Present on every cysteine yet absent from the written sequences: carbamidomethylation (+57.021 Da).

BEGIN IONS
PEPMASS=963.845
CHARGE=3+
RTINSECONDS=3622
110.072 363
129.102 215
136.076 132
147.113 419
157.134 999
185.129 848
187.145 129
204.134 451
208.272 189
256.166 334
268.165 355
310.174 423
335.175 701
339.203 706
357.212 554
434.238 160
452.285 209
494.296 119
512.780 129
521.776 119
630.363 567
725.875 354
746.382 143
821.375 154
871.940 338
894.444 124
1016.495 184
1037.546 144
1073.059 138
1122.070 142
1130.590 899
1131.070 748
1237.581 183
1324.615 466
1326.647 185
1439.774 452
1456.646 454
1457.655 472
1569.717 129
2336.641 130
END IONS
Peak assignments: 110.072 is imm(H), 129.102 is y1-H2O+, 147.113 is y1+, 204.134 is y2+, 335.175 is y3+, 434.238 is y4+, 512.780 is b9-H2O++, 521.776 is b9++, 630.363 is y6+, 725.875 is y14++, 1016.495 is y10+, 1037.546 is b19++, 1073.059 is b20++, 1122.070 is b21-NH3++, 1130.590 is b21++, 1439.774 is b13+
Putative peptide: (+42.01)-VTDRNITLSLVANPSHLEAADPVVMGK
ID confidence: 0.25

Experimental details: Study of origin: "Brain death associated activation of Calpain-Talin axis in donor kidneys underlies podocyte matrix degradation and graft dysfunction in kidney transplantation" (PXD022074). organism=Homo sapiens. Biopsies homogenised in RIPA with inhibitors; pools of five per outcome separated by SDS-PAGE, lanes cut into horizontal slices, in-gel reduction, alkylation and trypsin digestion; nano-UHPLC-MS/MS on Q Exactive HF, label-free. Protease: trypsin. Measured on Q Exactive HF.